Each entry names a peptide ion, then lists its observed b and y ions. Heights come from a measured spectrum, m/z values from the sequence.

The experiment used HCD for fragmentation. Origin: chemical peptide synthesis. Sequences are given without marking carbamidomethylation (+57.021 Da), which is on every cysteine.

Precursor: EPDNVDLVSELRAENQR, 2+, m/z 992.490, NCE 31
175.1190: 109 [y1]
417.2205: 109 [y3]
617.3002: 65 [y5]
657.8599: 847 [y11 2+]
670.2679: 43 [b6]
821.9290: 912 [y14 2+]
879.4424: 326 [y15 2+]
886.4854: 87 [y7]
927.9689: 999 [y16 2+]

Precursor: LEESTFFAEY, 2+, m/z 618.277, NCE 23
182.0812: 999 [y1]
243.1339: 130 [b2]
311.1237: 110 [y2]
372.1765: 70 [b3]
382.1609: 120 [y3]
529.2293: 130 [y4]
707.3246: 190 [b6]
854.3931: 190 [b7]
925.4302: 270 [b8]
1054.4728: 310 [b9]

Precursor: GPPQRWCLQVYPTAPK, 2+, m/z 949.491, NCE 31
147.1128: 220 [y1]
155.0815: 70 [b2]
244.1656: 999 [y2]
252.1343: 140 [b3]
315.2027: 270 [y3]
498.2476: 50 [b8 2+]
513.3031: 609 [y5]
536.2939: 50 [b5]
562.2769: 280 [b9 2+]
611.8111: 250 [b10 2+]
676.3665: 190 [y6]
693.3428: 120 [b11 2+]
741.8692: 50 [b12 2+]
827.9116: 50 [b14 2+]
882.4039: 50 [b7]
995.4880: 90 [b8]
1123.5465: 180 [b9]
1222.6150: 410 [b10]
1385.6783: 719 [b11]
1583.7787: 80 [b13]
1654.8159: 390 [b14]

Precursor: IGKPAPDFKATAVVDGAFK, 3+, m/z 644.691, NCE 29
147.1128: 40 [y1]
171.1128: 30 [b2]
294.1812: 60 [y2]
299.2078: 130 [b3]
365.2183: 10 [y3]
396.2605: 20 [b4]
422.2398: 140 [y4]
467.2976: 70 [b5]
477.7740: 30 [b9 2+]
513.2925: 70 [b10 2+]
537.2667: 50 [y5]
553.8138: 50 [y11 2+]
563.8164: 40 [b11 2+]
599.3350: 20 [b12 2+]
627.3481: 220 [y12 2+]
636.3351: 100 [y6]
648.8691: 30 [b13 2+]
679.3774: 170 [b7]
733.3879: 440 [y14 2+]
735.4036: 120 [y7]
755.9169: 20 [b15 2+]
768.9065: 90 [y15 2+]
784.4276: 10 [b16 2+]
806.4407: 140 [y8]
817.4329: 999 [y16 2+]
819.9461: 30 [b17 2+]
826.4457: 80 [b8]
881.4803: 30 [y17 2+]
907.4883: 190 [y9]
909.9911: 70 [y18 2+]
954.5407: 20 [b9]
978.5255: 250 [y10]
1106.6205: 30 [y11]
1253.6888: 20 [y12]
1465.7686: 10 [y14]